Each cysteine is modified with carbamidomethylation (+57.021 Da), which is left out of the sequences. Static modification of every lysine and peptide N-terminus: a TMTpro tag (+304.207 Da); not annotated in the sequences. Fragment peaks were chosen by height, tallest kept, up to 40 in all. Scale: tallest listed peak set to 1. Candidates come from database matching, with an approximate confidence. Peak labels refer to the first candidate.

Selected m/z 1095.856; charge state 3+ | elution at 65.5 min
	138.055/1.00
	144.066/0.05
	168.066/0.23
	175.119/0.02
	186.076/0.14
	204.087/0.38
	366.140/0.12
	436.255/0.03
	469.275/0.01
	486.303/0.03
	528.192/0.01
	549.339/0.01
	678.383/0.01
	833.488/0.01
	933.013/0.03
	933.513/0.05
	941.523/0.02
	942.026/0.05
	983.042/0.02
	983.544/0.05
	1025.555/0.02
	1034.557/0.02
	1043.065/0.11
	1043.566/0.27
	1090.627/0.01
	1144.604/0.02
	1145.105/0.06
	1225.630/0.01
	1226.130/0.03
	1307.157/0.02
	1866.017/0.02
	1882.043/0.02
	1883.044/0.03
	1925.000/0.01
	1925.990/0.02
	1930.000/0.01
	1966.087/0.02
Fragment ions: 138.06: HexNAc fragment oxonium, 144.07: HexNAc fragment oxonium, 168.07: HexNAc-2H2O oxonium, 175.12: y1+, 186.08: HexNAc-H2O oxonium, 204.09: HexNAc oxonium, 366.14: HexHexNAc oxonium, 436.26: b1+, 469.28: y4-NH3+, 486.30: y4+, 528.19: Hex2HexNAc oxonium, 549.34: b2+, 678.38: b3+, 833.49: y7+, 941.52: Y0++, 1043.07: Y1++, 1090.63: y10+, 1144.60: Y2++, 1225.63: Y3++, 1882.04: Y0+, 1883.04: Y0+ M+1
Interpretation: MIENGSLSFLPTLR, glycosylated (about 1404 Da of glycan, composition uncertain) (very likely, 90%)
Observed mass: 3284.546 Da

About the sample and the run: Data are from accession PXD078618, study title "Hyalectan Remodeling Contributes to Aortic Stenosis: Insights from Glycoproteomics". The origin of the sample is Homo sapiens. Guanidine HCl extracts of valve leaflets; reduction, alkylation, trypsin/LysC digestion, C18 cleanup, TMTpro 16plex labelling, HILIC-Z glycopeptide enrichment into 16 fractions; nanoLC C18 on Orbitrap Ascend with HCD-alt-EThcD. Proteolysis: trypsin. Fragmentation: HCD; instrument: Orbitrap Ascend.